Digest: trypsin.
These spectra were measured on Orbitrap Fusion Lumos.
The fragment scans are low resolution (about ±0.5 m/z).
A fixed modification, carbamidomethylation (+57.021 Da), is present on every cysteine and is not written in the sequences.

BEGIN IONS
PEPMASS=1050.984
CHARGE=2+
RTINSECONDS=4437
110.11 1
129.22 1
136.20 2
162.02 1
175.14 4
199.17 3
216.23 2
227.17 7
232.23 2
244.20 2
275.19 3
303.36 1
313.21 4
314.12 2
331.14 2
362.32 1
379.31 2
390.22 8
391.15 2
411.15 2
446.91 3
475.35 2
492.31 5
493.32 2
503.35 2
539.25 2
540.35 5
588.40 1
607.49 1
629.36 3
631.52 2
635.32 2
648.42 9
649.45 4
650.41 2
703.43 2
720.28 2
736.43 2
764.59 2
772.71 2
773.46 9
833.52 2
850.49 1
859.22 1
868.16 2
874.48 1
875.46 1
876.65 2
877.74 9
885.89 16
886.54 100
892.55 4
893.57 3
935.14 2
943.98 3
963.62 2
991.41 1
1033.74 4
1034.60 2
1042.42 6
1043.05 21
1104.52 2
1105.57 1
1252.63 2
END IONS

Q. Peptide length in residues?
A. Length: 17 residues.

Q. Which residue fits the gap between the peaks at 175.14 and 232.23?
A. The gap equals 57.09 and corresponds to glycine (G), which has a residue mass of 57.02.

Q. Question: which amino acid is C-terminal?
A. Arginine (R)

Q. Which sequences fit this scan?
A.
- QSDPEYIFNDEDRLFGR - secure, 99%

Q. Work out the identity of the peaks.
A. 885.89: y14++ | 648.42: y5 | 492.31: y4 | 540.35: b5-NH3 | 313.21: b3-H2O | 175.14: y1 | 649.45: y5 isotope | 892.55: y7 | 199.17: b2-NH3 | 475.35: y4-NH3 | 631.52: y5-NH3 | 703.43: b6-NH3 | 331.14: b3 | 411.15: b4-NH3 | 232.23: y2 | 379.31: y3 | 720.28: b6 | 493.32: y4 isotope

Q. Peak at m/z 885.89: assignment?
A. What appears at m/z 885.89 is y14++, namely the last 14 residues (PEYIFNDEDRLFGR), charge 2+.

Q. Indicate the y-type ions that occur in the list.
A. y1, y2, y3, y4, y5, y7 and y14.

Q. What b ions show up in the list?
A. b3 and b6.

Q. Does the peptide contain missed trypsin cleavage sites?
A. No cut occurred after R13, so the count is 1.